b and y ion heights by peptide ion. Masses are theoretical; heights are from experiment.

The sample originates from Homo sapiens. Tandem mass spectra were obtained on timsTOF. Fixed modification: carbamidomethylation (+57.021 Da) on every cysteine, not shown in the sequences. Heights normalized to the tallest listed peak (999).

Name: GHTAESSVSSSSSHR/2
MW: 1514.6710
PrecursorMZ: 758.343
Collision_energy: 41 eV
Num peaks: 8
296.1353 999 b3
747.3380 999 y7
846.4064 869 y8
933.4385 739 y9
1020.4705 610 y10
1149.5131 389 y11
1220.5502 843 y12
1321.5979 337 y13

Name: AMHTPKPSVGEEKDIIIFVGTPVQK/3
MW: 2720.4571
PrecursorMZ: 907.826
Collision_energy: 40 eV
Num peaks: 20
340.1438 712 b3
374.2398 878 y3
441.1915 921 b4
471.2926 165 y4
629.3617 999 y6
632.8032 695 b12^2
696.8506 791 b13^2
728.4301 321 y7
729.4399 243 y13^2
754.3641 686 b14^2
810.9061 382 b15^2
867.4482 591 b16^2
875.4985 878 y8
923.9902 504 b17^2
988.5826 599 y9
997.5244 573 b18^2
1028.5698 547 y19^2
1047.0586 652 b19^2
1101.6666 269 y10
1141.1438 513 y21^2

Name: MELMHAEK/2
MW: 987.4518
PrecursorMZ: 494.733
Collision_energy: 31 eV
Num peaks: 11
261.0904 237 b2
276.1554 241 y2
347.1925 358 y3
374.1744 258 b3
484.2514 545 y4
615.2919 204 y5
642.2738 279 b5
713.3109 200 b6
728.3760 637 y6
842.3535 229 b7
857.4186 999 y7

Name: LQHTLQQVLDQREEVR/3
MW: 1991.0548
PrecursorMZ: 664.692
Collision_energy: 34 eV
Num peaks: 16
361.2032 506 b6^2
379.2088 352 b3
408.7198 429 y6^2
466.2332 422 y7^2
480.2565 591 b4
572.3094 380 y9^2
636.3387 661 y10^2
700.3680 999 y11^2
721.3992 591 b6
756.9101 408 y12^2
807.4339 668 y13^2
816.4323 366 y6
849.4577 429 b7
875.9634 563 y14^2
1044.5432 77 y8
1176.6372 387 b10

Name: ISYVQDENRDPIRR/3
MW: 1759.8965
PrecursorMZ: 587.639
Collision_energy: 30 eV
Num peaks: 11
271.1821 873 y4^2
364.1867 700 b3
528.2889 666 y8^2
541.3569 448 y4
585.8024 999 y9^2
649.8316 632 y10^2
656.3839 574 y5
699.3658 597 y11^2
780.8975 597 y12^2
824.4135 907 y13^2
1220.5542 413 b10

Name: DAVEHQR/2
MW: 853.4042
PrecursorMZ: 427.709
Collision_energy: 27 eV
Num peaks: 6
303.1775 999 y2
440.2365 749 y3
552.2413 922 b5
569.2791 913 y4
668.3475 730 y5
739.3846 586 y6

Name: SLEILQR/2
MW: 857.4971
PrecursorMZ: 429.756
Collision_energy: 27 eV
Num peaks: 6
303.1775 405 y2
330.1660 271 b3
416.2616 947 y3
443.2500 314 b4
529.3456 999 y4
556.3341 289 b5

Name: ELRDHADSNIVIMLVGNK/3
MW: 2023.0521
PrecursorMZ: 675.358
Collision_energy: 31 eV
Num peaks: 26
326.1641 414 b5^2
361.6826 254 b6^2
417.2456 103 y4
419.1961 248 b7^2
462.7121 304 b8^2
514.2620 112 b4
519.7336 999 b9^2
530.3297 281 y5
576.2756 739 b10^2
625.8098 816 b11^2
651.3209 198 b5
661.3702 236 y6
682.3519 210 b12^2
722.3580 204 b6
747.8721 222 b13^2
774.4542 192 y7
804.4141 266 b14^2
873.5226 168 y8
891.4700 148 y16^2
924.4170 59 b8
986.6067 239 y9
1038.4600 254 b9
1100.6497 103 y10
1151.5439 151 b10
1187.6816 30 y11
1363.6964 77 b12

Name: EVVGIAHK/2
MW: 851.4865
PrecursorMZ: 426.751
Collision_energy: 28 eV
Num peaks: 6
284.1717 410 y2
355.2088 999 y3
468.2929 819 y4
498.2922 897 b5
525.3143 973 y5
624.3828 704 y6

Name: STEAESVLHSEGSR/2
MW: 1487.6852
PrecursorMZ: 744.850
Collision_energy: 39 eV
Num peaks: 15
318.1296 681 b3
319.1725 527 y3
389.1667 999 b4
448.2150 363 y4
518.2093 608 b5
535.2471 372 y5
605.2413 599 b6
672.3060 863 y6
785.3900 109 y7
817.3938 381 b8
884.4584 836 y8
971.4905 472 y9
1041.4847 500 b10
1100.5331 681 y10
1171.5702 427 y11